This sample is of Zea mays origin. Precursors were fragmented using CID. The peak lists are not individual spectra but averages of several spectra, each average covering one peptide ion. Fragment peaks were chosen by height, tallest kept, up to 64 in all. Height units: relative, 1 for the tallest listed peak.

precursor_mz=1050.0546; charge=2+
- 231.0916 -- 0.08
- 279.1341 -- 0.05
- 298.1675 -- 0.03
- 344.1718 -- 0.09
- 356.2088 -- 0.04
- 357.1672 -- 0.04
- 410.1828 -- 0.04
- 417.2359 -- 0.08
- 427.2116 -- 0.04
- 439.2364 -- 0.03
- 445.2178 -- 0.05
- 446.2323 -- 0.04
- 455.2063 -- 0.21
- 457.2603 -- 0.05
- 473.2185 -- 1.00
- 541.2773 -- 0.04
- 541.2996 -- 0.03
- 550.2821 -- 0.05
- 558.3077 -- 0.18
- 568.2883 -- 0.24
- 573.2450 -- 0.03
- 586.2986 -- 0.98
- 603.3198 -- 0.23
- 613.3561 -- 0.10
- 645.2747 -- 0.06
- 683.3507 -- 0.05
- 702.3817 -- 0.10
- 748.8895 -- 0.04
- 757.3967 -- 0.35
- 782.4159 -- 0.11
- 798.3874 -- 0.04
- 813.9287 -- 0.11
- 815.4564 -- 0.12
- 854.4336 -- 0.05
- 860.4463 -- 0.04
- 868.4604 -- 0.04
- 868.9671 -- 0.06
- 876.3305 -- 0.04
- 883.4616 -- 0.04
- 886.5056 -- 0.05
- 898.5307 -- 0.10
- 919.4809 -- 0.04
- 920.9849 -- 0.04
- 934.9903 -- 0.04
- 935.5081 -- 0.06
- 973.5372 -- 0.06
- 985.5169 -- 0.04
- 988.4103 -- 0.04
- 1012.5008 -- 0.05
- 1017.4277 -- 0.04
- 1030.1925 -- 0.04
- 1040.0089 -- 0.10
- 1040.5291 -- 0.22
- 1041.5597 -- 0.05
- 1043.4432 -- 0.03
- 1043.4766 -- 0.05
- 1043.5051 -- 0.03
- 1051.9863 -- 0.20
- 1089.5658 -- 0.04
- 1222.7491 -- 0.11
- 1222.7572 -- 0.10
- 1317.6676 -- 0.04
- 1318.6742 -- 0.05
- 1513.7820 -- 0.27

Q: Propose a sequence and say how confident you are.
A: ETIEIPVTENSAIVWELR, probability 99%

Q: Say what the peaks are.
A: 473.2185: b4, 586.2986: b5, 757.3967: y13^2, 1513.7820: y13, 568.2883: b5-H2O, 603.3198: y4, 455.2063: b4-H2O, 558.3077: a5, 815.4564: y6, 813.9287: y14^2, 782.4159: b7, 702.3817: y5, 344.1718: b3, 417.2359: y3, 231.0916: b2, 973.5372: y8, 445.2178: a4, 886.5056: y7, 1012.5008: b9, 1318.6742: y11+i, 457.2603: int TIEI, 683.3507: b6, 883.4616: b8, 427.2116: int PVTE, 1317.6676: y11, 748.8895: y13-NH3^2, 934.9903: y16^2, 356.2088: int IEI, 985.5169: y17^2, 298.1675: int PVT

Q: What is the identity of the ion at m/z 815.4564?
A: The identity of the m/z 815.4564 peak is y6: the last 6 residues (IVWELR), charge 1+.

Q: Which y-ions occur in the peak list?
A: y3, y4, y5, y6, y7, y8, y11, y13, y14, y16 and y17.